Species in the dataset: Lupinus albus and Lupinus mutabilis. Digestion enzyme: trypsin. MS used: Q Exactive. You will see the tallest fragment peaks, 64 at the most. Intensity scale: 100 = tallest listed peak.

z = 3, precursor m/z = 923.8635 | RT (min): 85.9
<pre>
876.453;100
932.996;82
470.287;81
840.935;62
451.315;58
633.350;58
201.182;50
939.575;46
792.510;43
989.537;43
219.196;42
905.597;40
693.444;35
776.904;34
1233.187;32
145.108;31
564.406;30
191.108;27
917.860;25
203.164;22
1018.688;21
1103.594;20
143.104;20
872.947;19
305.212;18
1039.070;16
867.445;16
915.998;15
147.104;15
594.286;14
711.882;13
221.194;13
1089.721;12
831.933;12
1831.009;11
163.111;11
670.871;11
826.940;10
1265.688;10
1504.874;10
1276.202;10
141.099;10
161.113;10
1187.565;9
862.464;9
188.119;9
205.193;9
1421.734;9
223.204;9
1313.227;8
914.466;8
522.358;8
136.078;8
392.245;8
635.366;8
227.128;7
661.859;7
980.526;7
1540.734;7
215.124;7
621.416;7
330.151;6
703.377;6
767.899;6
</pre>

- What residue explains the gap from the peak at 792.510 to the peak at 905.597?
  The peaks are 113.087 apart, matching leucine or isoleucine (L/I) with residue mass 113.084.

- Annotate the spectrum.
  305.212: intact tag; 392.245: b1; 451.315: y1; 470.287: b3^2+; 564.406: y2; 633.350: b6^2+; 661.859: b7^2+; 693.444: y3; 703.377: b8-18^2+; 767.899: b9-18^2+; 776.904: b9^2+; 792.510: y4; 831.933: b10-18^2+; 840.935: b10^2+; 867.445: b11-18^2+; 876.453: b11^2+; 905.597: y5; 915.998: y14^2+; 917.860: parent-18^3+; 932.996: b12^2+; 939.575: b3; 980.526: b13-18^2+; 989.537: b13^2+; 1018.688: y6; 1039.070: b14^2+; 1089.721: y7; 1103.594: b15^2+; 1265.688: b6; 1504.874: y11; 1831.009: y14

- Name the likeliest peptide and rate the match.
  [iTRAQ8plex]-SK[iTRAQ8plex]DPNDGTEQALLVELK[iTRAQ8plex]
Chance of being right: 99%

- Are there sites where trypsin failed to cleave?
  No cut occurred after K2, so the count is 1.

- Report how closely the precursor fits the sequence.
  Against the calculated m/z of 923.8635, the error is 0.0 ppm.

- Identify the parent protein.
  Dehydroascorbate reductase (LLUT_LOCUS21711, A0AAV1XGC8, Lupinus luteus), residues 112 to 128; it is shared, with other genes numbering 1.

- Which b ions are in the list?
  b1, b3, b6, b7, b9, b10, b11, b12, b13, b14 and b15.